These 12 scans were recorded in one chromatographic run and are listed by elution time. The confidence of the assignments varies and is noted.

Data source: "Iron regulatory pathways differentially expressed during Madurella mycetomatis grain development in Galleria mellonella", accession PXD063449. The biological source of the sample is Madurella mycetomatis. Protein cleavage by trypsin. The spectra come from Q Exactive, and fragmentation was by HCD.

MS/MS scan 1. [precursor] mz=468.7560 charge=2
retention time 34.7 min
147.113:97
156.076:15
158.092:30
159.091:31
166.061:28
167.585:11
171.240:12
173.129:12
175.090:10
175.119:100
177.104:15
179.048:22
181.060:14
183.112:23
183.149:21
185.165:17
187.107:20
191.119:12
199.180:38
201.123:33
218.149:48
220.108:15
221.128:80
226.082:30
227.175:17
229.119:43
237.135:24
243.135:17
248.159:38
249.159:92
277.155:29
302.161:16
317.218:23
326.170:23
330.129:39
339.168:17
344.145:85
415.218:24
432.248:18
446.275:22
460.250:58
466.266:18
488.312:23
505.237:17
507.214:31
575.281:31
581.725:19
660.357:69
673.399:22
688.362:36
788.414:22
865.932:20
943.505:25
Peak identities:
m/z 147.11: y1
m/z 218.15: y2
m/z 317.22: y3
m/z 432.25: y4
m/z 660.36: y6
m/z 277.16: b2
m/z 201.12: y2-NH3
m/z 415.22: y4-NH3
m/z 249.16: a2
m/z 330.13: DDV internal
m/z 344.15: LDD internal
Call: LYLDDVAK (prob. 99%)
PTMs: none
Elemental formula: C43H69N9O14
Bond coverage: 5 of 7
Neutral mass: 935.497 Da

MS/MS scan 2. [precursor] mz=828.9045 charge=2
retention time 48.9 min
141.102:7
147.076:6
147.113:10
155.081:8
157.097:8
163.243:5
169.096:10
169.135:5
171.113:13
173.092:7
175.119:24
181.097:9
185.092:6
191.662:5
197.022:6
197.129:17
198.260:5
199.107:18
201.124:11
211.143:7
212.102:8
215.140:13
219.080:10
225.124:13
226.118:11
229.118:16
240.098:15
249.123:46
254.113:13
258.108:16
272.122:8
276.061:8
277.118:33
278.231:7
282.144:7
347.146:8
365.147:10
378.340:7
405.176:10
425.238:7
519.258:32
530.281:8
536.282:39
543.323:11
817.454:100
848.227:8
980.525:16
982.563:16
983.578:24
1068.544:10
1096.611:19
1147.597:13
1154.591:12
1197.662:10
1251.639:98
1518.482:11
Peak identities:
m/z 175.12: y1
m/z 536.28: y4
m/z 817.45: y7
m/z 980.53: y8
m/z 1154.59: y10
m/z 1251.64: y11
m/z 277.12: b2
m/z 405.18: b3
m/z 519.26: y4-NH3
m/z 249.12: a2
m/z 141.10: PA-CO internal
m/z 157.10: PS-CO internal
m/z 169.10: PA internal
m/z 171.11: PT-CO internal
m/z 181.10: PT-H2O internal
m/z 185.09: PS internal
m/z 199.11: PT internal
m/z 211.14: LP internal
m/z 226.12: QP internal
m/z 240.10: EQ-H2O internal
m/z 254.11: PSS-H2O internal
m/z 258.11: EQ internal
m/z 272.12: PSS internal
Call: FEQPSSYPALPTYR via the M+1 peak (prob. 99%)
PTMs: none
Elemental formula: C77H110N18O23
Bond coverage: 7 of 13
Neutral mass: 1655.794 Da (M+1 peak)

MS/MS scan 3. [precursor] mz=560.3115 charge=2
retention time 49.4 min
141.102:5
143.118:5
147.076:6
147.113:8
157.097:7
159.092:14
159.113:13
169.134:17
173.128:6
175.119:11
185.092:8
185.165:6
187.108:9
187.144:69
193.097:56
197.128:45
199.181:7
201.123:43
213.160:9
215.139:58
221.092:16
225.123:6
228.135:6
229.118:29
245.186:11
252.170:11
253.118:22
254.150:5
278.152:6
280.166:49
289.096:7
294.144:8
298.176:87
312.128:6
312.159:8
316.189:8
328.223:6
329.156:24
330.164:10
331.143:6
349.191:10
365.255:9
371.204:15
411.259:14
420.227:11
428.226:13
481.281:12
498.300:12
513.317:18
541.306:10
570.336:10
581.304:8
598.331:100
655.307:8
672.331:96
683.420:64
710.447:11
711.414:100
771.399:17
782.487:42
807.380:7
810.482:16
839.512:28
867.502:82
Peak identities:
m/z 253.12: y2
m/z 329.16: b3
m/z 428.23: b4
m/z 541.31: b5
m/z 598.33: b6
m/z 711.41: b7
m/z 810.48: b8
m/z 867.50: b9
m/z 312.13: b3-NH3
m/z 581.30: b6-NH3
m/z 513.32: a5
m/z 570.34: a6
m/z 683.42: a7
m/z 782.49: a8
m/z 839.51: a9
Call: RGDVIGIVGYA (prob. 99%)
PTMs: none
Elemental formula: C50H82N14O15
Bond coverage: 7 of 10
Neutral mass: 1118.608 Da

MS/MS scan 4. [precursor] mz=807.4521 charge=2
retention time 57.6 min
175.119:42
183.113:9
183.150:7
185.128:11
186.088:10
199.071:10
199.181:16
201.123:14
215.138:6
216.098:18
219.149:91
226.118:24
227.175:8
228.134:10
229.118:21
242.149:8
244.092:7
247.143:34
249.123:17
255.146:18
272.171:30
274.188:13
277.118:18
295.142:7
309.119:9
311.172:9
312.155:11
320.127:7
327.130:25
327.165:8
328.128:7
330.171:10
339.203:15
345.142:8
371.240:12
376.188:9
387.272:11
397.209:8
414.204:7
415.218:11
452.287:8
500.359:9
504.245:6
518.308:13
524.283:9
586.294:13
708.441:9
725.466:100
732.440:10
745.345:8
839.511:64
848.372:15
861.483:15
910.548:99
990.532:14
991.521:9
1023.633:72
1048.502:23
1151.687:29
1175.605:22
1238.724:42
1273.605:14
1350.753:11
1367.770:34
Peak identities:
m/z 175.12: y1
m/z 274.19: y2
m/z 387.27: y3
m/z 500.36: y4
m/z 725.47: y6
m/z 839.51: y7
m/z 910.55: y8
m/z 1023.63: y9
m/z 1151.69: y10
m/z 1238.72: y11
m/z 1367.77: y12
m/z 247.14: b2
m/z 376.19: b3
m/z 708.44: y6-NH3
m/z 219.15: a2
m/z 185.13: LA internal
m/z 186.09: AN internal
m/z 199.18: LL-CO internal
m/z 201.12: VE-CO internal
m/z 216.10: SQ internal
m/z 226.12: PQ internal
m/z 227.18: LL internal
m/z 229.12: VE internal
m/z 242.15: QL internal
m/z 327.13: ESQ-H2O internal
m/z 339.20: PQL internal
m/z 345.14: ESQ internal
m/z 452.29: PQLL internal
Call: FVESQLANPQLLVR (prob. 99%)
PTMs: none
Elemental formula: C73H120N20O21
Bond coverage: 11 of 13
Neutral mass: 1612.890 Da

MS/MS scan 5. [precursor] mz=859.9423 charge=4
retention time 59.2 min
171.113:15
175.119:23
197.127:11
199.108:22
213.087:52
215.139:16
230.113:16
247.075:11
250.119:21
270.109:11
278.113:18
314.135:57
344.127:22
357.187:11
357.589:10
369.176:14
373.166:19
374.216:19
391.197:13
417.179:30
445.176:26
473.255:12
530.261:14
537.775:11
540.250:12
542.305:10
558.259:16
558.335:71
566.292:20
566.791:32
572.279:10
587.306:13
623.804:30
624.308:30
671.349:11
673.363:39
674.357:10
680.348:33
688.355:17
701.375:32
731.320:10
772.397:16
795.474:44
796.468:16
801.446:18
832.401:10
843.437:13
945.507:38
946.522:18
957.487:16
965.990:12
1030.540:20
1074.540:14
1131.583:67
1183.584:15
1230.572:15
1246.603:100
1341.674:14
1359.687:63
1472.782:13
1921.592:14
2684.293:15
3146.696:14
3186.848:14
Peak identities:
m/z 175.12: y1
m/z 701.38: y6
m/z 772.40: y7
m/z 843.44: y8
m/z 957.49: y9
m/z 1183.58: y11
m/z 278.11: b2
m/z 391.20: b3
m/z 674.36: b6-H2O
m/z 1359.69: b25-NH3(2+)
m/z 250.12: a2
Call: NYLLTSHIAQADLLVSHTQFPENAANNQVAR via the M+1 peak (prob. 85%)
PTMs: none
Elemental formula: C150H235N45O48
Bond coverage: 8 of 30
Neutral mass: 3435.740 Da (M+1 peak)

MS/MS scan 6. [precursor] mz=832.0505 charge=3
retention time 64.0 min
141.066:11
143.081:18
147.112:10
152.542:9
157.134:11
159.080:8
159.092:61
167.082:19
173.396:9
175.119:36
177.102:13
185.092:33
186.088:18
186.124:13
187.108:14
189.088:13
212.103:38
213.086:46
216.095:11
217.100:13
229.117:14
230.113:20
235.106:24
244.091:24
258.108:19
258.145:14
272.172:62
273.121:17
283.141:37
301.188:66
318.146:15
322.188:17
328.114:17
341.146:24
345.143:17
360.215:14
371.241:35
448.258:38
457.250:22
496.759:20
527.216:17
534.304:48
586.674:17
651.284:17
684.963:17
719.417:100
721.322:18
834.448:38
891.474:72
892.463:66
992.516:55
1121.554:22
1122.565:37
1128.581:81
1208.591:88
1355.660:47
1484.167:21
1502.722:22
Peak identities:
m/z 175.12: y1
m/z 272.17: y2
m/z 371.24: y3
m/z 186.12: y3(2+)
m/z 534.30: y4
m/z 719.42: y6
m/z 360.22: y6(2+)
m/z 834.45: y7
m/z 891.47: y8
m/z 992.52: y9
m/z 496.76: y9(2+)
m/z 1121.55: y10
m/z 1208.59: y11
m/z 1355.66: y12
m/z 1502.72: y13
m/z 143.08: b2
m/z 258.11: b3
m/z 230.11: a3
m/z 185.09: DP-CO internal
m/z 186.09: QG internal
m/z 189.09: ST internal
m/z 213.09: DP internal
m/z 235.11: FS internal
m/z 244.09: DQ internal
m/z 328.11: DPD internal
m/z 341.15: PDQ internal
m/z 448.26: GKYV internal
m/z 1122.57: y10 13C
Call: AADPDQGFSTFFSETGN[+0.9840]GKYVPR via the M+2 peak (prob. 75%)
Neutral mass: 2493.130 Da (M+2 peak)

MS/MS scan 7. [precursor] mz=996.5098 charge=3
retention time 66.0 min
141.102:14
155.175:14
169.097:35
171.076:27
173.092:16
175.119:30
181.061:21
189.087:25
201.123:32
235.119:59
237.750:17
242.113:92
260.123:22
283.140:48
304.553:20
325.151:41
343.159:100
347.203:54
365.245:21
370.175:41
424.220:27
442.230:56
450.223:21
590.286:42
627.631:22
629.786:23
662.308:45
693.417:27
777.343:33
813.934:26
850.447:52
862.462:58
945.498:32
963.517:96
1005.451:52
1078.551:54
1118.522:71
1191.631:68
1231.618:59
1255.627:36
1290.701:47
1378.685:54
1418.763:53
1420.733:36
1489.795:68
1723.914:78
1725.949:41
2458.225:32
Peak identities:
m/z 175.12: y1
m/z 347.20: y3
m/z 590.29: y5
m/z 850.45: y7
m/z 963.52: y8
m/z 1078.55: y9
m/z 1191.63: y10
m/z 1290.70: y11
m/z 1418.76: y12
m/z 1489.80: y13
m/z 813.93: y14(2+)
m/z 1723.91: y15
m/z 862.46: y15(2+)
m/z 189.09: b2
m/z 260.12: b3
m/z 945.50: y8-H2O
m/z 171.08: b2-H2O
m/z 242.11: b3-H2O
m/z 343.16: b4-H2O
m/z 442.23: b5-H2O
m/z 173.09: AT internal
m/z 201.12: TV internal
m/z 235.12: PH internal
Call: TSATVQAAAGSDTTPHAQVLDLFIQDTAR via the M+2 peak (prob. 90%)
PTMs: none
Elemental formula: C127H205N37O46
Bond coverage: 14 of 28
Neutral mass: 2986.508 Da (M+2 peak)

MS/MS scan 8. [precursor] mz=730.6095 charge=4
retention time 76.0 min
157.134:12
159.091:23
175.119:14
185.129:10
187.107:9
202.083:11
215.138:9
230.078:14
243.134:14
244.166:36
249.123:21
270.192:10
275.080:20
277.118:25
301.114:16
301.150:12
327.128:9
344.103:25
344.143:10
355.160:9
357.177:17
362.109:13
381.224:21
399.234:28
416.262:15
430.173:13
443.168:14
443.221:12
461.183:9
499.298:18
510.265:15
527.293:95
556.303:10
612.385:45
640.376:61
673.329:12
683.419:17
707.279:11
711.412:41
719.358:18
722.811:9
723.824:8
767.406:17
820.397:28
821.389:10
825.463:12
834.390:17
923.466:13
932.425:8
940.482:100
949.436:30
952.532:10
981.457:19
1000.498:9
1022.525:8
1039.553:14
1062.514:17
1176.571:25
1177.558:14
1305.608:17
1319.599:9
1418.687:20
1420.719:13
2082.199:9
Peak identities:
m/z 244.17: y2
m/z 381.22: y3
m/z 510.27: y4
m/z 673.33: y5
m/z 820.40: y6
m/z 949.44: y7
m/z 1062.51: y8
m/z 1176.57: y9
m/z 1305.61: y10
m/z 1418.69: y11
m/z 270.19: b2
m/z 399.23: b3
m/z 527.29: b4
m/z 640.38: b5
m/z 711.41: b6
m/z 825.46: b7
m/z 940.48: b8
m/z 1039.55: b9
m/z 1022.53: b9-NH3
m/z 499.30: a4
m/z 612.39: a5
m/z 683.42: a6
m/z 157.13: IA-CO internal
m/z 185.13: IA internal
m/z 187.11: SV internal
m/z 202.08: NS internal
m/z 215.14: LE-CO internal
m/z 230.08: ND internal
m/z 243.13: LE internal
m/z 249.12: EF-CO internal
m/z 275.08: C[+57.0215]N internal
m/z 277.12: EF internal
m/z 301.11: AND internal
m/z 301.15: NSV internal
m/z 344.10: C[+57.0215]NS-H2O internal
m/z 357.18: LEN internal
m/z 362.11: C[+57.0215]NS internal
m/z 430.17: YEH internal
m/z 461.18: VC[+57.0215]NS internal
Call: RLEQIANDVC[+57.0215]NSVLENIEFYEHPK via the M+2 peak (prob. 95%)
PTMs: carbamidomethylation on C10
Elemental formula: C127H197N35O42S
Bond coverage: 18 of 23
Neutral mass: 2918.409 Da (M+2 peak)

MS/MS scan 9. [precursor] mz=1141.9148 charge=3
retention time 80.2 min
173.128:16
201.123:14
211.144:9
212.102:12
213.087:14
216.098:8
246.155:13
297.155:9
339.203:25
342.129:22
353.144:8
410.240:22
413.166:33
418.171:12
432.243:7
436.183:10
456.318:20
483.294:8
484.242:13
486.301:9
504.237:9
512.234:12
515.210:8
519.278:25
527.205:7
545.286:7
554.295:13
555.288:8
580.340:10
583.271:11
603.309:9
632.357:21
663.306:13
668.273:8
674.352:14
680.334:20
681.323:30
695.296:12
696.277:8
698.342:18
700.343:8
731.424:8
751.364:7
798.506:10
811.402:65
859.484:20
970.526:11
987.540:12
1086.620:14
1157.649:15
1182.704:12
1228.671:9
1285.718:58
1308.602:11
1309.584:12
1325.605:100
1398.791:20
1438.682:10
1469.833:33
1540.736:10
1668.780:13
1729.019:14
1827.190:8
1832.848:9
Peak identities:
m/z 246.16: y2
m/z 504.24: y4
m/z 603.31: y5
m/z 674.35: y6
m/z 811.40: y7
m/z 1325.61: y12
m/z 663.31: y12(2+)
m/z 1438.68: y13
m/z 1668.78: y15
m/z 698.34: b7
m/z 353.14: b4-NH3
m/z 680.33: b7-H2O
m/z 681.32: b7-NH3
m/z 339.20: PIQ internal
m/z 410.24: PIQA internal
m/z 515.21: PNSTD internal
m/z 580.34: PIQAIG internal
Call: QPGSTNIPIQAIGLSLYETLPNSTDHAVEEAR via the M+2 peak (prob. 90%)
PTMs: none
Elemental formula: C148H237N41O52
Bond coverage: 9 of 31
Neutral mass: 3422.723 Da (M+2 peak)

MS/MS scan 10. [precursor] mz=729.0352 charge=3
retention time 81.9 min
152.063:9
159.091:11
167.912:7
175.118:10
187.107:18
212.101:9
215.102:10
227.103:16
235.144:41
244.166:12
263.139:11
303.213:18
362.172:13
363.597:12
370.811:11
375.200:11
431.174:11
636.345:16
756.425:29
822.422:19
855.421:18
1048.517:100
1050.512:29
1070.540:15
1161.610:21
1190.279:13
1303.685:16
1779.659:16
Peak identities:
m/z 175.12: y1
m/z 303.21: y2
m/z 636.35: y5
m/z 822.42: y6
m/z 1048.52: y8
m/z 1161.61: y9
m/z 263.14: b2
m/z 235.14: a2
m/z 187.11: DV-CO internal
m/z 215.10: DV internal
m/z 227.10: PE internal
m/z 362.17: FDV internal
m/z 159.09: immonium W
Call: VYESAFDVLIPEWGFEKR (prob. 90%)
PTMs: none
Elemental formula: C104H149N23O29
Bond coverage: 7 of 17
Neutral mass: 2184.084 Da

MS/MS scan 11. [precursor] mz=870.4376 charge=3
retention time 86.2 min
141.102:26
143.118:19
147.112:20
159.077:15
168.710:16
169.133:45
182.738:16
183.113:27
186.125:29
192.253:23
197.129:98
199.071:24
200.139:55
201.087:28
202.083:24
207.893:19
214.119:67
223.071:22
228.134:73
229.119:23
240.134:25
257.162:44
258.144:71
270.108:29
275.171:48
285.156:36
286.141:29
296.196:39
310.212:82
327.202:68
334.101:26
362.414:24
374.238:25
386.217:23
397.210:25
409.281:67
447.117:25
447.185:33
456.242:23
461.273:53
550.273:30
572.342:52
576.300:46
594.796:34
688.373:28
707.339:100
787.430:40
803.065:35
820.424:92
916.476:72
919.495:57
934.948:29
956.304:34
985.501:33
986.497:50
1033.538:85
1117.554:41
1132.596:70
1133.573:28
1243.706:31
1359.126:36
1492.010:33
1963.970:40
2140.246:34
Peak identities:
m/z 147.11: y1
m/z 275.17: y2
m/z 374.24: y3
m/z 461.27: y4
m/z 576.30: y5
m/z 707.34: y6
m/z 820.42: y7
m/z 919.50: y8
m/z 1033.54: y9
m/z 1132.60: y10
m/z 197.13: b2
m/z 296.20: b3
m/z 409.28: b4
m/z 572.34: b5
m/z 787.43: b8
m/z 916.48: b9
m/z 1117.55: b11
m/z 257.16: y2-H2O
m/z 258.14: y2-NH3
m/z 985.50: b10-H2O
m/z 169.13: a2
m/z 159.08: SA internal
m/z 186.13: VN-CO internal
m/z 200.14: VQ-CO internal
m/z 201.09: AE internal
m/z 202.08: SN internal
m/z 214.12: VN internal
m/z 228.13: VQ internal
m/z 285.16: AVN internal
m/z 310.21: PVL internal
m/z 327.20: NVL internal
m/z 986.50: b10-H2O 13C
Call: VPVLYGSAESNAESAVNVLMDSVQK via the M+2 peak (prob. 98%)
PTMs: none
Elemental formula: C112H183N29O40S
Bond coverage: 17 of 24
Neutral mass: 2608.291 Da (M+2 peak)

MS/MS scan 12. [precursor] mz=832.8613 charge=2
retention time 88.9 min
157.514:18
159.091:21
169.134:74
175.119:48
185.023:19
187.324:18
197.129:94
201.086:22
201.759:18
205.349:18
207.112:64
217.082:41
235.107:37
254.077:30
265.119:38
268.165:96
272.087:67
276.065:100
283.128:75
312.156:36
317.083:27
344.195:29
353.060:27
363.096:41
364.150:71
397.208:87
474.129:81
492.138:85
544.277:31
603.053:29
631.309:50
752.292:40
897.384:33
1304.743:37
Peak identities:
m/z 283.13: y2
m/z 276.07: b2
m/z 363.10: b3
m/z 492.14: b4
m/z 752.29: b6
m/z 265.12: y2-H2O
m/z 474.13: b4-H2O
m/z 268.17: PVA internal
m/z 344.20: FPV internal
m/z 364.15: AEY internal
m/z 397.21: PVAE internal
m/z 631.31: PVAEYA internal
Call: DC[+57.0215]SEIFPVAEYAYT (prob. 90%)
PTMs: carbamidomethylation on C2
Elemental formula: C75H105N15O26S
Bond coverage: 5 of 13
Neutral mass: 1663.708 Da